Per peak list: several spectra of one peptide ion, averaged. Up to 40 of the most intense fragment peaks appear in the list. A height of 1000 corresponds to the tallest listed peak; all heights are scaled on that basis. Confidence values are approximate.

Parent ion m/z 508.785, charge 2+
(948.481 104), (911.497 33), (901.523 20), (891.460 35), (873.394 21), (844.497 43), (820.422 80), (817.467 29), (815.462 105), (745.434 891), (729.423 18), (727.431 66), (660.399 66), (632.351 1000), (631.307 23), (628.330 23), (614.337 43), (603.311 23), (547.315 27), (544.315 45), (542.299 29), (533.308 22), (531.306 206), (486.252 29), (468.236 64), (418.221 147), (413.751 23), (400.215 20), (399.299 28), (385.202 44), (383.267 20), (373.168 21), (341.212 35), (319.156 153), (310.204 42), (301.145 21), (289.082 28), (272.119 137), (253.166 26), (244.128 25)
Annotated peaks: 244.128 is a3+; 272.119 is b3+; 301.145 is y3-H2O+; 319.156 is y3+; 385.202 is b4+; 400.215 is y4-H2O+; 413.751 is y8-H2O++; 418.221 is y4+; 468.236 is b5-H2O+; 486.252 is b5+; 531.306 is y5+; 614.337 is y6-H2O+; 632.351 is y6+; 727.431 is y7-H2O+; 745.434 is y7+; 844.497 is y8+; 901.523 is y9+
Candidate: DGVITIVDGK - near certain, 99%
Modifications: none; Formula: C44H77N11O16; Intensity explained: 77%; Order not fixed by the main ion series: D8-K10

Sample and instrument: organism=Zea mays. The method of fragmentation was CID.